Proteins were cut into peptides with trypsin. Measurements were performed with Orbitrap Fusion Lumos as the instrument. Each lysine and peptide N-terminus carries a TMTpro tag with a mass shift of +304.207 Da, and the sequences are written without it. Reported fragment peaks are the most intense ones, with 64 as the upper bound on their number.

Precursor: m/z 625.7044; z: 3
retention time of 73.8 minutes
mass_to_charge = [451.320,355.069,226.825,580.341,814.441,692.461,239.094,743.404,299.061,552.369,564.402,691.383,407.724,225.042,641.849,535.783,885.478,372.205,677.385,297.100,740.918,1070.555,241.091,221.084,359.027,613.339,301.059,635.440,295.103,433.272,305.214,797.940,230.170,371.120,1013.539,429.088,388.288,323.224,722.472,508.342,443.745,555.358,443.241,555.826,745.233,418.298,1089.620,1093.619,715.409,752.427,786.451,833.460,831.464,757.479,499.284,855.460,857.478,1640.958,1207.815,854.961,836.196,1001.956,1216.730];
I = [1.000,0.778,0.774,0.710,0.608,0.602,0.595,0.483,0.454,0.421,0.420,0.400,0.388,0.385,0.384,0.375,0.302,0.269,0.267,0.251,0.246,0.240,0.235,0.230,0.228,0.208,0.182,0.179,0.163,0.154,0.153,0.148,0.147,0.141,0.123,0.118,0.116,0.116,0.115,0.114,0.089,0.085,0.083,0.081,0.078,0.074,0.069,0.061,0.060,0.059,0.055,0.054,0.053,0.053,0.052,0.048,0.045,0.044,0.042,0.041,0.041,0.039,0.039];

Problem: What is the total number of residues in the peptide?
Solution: 12 residues in total.

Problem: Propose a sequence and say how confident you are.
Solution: QFYAAQGIGALK (high)

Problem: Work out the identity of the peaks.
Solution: 451.320 (y1); 580.341 (b2); 814.441 (b4); 692.461 (y4); 743.404 (b3); 564.402 (y2); 885.478 (b5); 1070.555 (b7); 635.440 (y3); 433.272 (b1); 305.214 (intact tag); 1013.539 (b6); 715.409 (a3); 786.451 (a4); 857.478 (a5)

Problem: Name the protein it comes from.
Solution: Transcriptional regulator (Bd1706, Q6MMD0), residues 16 to 27.

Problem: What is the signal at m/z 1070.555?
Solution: Identity of m/z 1070.555: b7 - the first 7 residues (QFYAAQG), charge 1+.